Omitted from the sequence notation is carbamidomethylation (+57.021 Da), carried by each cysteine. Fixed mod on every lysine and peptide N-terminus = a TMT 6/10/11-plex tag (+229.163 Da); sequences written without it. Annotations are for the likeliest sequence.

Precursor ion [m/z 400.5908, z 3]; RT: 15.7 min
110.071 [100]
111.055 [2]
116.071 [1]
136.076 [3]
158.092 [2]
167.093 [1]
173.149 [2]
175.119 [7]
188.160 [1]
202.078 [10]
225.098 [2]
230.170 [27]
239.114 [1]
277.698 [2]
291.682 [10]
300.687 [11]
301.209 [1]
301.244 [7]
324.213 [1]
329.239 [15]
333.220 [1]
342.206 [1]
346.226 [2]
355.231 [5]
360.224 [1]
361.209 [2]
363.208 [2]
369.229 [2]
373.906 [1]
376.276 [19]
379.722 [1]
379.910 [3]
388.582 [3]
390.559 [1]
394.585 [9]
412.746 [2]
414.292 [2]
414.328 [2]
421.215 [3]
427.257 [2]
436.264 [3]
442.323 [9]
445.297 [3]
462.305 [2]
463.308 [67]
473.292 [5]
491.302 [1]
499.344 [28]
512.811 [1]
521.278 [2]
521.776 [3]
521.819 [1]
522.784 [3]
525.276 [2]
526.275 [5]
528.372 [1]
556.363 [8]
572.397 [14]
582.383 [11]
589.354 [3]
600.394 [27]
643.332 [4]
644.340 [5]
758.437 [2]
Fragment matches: 376.276: y1 +K | 463.308: y2 +S | 300.687: y3²⁺ +H | 758.437: y5 +GT | 379.722: y5²⁺ | 436.264: y6²⁺ +L | 329.239: b1 +V | 442.323: b2 +L | 499.344: b3 +G | 600.394: b4 +T | 369.229: b5²⁺ +H | 412.746: b6²⁺ +S | 445.297: y2-H2O | 291.682: y3-H2O²⁺ | 342.206: y4-H2O²⁺ | 427.257: y6-H2O²⁺ | 582.383: b4-H2O | 360.224: b5-H2O²⁺ | 301.244: a1 | 414.328: a2 | 572.397: a4 | 394.585: parent-H2O³⁺ | 225.098: internal HS | 239.114: internal TH | 110.071: immonium H | 230.170: whole tag
Top hit: VLGTHSK, probable
Modified residues: only the fixed ones; Theoretical neutral mass: 1198.7440 Da; Precursor mass error: +5.5 ppm; Matched intensity: 78%; Bonds covered: 6 of 6; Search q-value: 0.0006; Residues the ladder does not order: none

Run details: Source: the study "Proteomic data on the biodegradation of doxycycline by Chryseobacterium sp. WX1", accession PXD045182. This sample is of Chryseobacterium sp. P567 origin. Protease used: trypsin. Data were collected with HCD fragmentation on Orbitrap Exploris 480.